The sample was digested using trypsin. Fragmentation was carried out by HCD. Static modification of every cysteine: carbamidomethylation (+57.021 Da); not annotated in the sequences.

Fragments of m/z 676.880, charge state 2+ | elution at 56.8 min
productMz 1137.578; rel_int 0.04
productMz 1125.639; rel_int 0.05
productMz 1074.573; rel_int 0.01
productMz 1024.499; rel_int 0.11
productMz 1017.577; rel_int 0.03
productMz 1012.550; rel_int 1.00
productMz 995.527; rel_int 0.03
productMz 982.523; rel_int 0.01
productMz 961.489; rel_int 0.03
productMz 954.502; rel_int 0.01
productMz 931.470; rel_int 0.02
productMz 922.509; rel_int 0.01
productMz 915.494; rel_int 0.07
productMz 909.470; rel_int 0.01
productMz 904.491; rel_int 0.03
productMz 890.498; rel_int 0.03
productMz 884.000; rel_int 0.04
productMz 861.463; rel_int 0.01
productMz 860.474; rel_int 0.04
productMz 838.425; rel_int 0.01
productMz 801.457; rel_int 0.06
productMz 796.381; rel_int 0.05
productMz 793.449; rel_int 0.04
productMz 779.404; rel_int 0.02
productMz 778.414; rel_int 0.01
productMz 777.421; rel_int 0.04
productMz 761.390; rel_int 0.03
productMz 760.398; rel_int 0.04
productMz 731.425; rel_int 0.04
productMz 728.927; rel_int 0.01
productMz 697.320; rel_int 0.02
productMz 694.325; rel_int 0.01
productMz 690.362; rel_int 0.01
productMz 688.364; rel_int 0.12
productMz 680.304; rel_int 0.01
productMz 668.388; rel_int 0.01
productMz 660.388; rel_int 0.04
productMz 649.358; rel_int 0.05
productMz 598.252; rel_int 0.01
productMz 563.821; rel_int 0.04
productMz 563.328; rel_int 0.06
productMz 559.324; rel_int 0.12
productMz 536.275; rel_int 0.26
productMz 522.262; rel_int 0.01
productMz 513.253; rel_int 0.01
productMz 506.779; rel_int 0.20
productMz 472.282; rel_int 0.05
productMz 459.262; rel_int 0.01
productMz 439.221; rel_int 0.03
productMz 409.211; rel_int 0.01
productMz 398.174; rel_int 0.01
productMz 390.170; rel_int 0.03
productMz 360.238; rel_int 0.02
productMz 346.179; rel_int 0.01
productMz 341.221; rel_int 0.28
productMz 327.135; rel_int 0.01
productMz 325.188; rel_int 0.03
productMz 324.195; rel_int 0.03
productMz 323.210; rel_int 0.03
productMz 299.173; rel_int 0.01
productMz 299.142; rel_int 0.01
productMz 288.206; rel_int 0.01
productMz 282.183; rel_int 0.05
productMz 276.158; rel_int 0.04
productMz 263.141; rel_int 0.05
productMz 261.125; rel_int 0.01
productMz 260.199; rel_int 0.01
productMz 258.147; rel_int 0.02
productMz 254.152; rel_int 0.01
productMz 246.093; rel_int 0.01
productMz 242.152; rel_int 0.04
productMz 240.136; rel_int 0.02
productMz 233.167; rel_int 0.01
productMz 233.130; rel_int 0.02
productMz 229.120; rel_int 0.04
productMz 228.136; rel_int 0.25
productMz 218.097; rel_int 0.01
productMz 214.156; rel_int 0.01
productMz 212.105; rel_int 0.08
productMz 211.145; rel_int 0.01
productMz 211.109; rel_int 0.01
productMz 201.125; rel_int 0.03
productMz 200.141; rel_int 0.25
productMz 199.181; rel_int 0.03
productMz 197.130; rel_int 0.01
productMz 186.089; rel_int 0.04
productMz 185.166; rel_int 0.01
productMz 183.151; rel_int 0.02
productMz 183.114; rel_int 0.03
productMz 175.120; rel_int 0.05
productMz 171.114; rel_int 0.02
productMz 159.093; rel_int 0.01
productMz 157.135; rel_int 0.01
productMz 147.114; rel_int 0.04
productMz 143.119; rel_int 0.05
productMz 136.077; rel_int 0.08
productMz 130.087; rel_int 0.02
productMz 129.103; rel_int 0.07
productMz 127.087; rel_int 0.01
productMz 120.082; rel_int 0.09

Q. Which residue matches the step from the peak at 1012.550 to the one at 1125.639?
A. Observed difference: 113.089. Matching residue: leucine or isoleucine (L/I). Residue mass: 113.084.

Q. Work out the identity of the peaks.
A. 175.120 [y1+ +R], 559.324 [y5+], 688.364 [y6+ +E], 801.457 [y7+ +I], 915.494 [y8+ +N], 1012.550 [y9+ +P], 506.779 [y9++], 1125.639 [y10+ +L], 563.328 [y10++], 228.136 [b2+ +NL], 341.221 [b3+ +L], 995.527 [y9-NH3+], 211.109 [b2-NH3+], 323.210 [b3-H2O+], 324.195 [b3-NH3+], 777.421 [b7-NH3+], 200.141 [a2+], 183.114 [internal-VT-H2O], 183.151 [internal-LP-CO], 197.130 [internal-PV], 201.125 [internal-VT], 211.145 [internal-LP], 212.105 [internal-PN], 325.188 [internal-LPN]

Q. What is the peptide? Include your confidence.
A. NLLPNIESPVTR - 0.99

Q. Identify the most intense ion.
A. Peak m/z 1012.550 -> y9+: the last 9 residues (PNIESPVTR), charge 1+.

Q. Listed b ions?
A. b2 and b3.

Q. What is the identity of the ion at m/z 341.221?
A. m/z 341.221 is labelled b3+, which refers to the first 3 residues (NLL), charge 1+.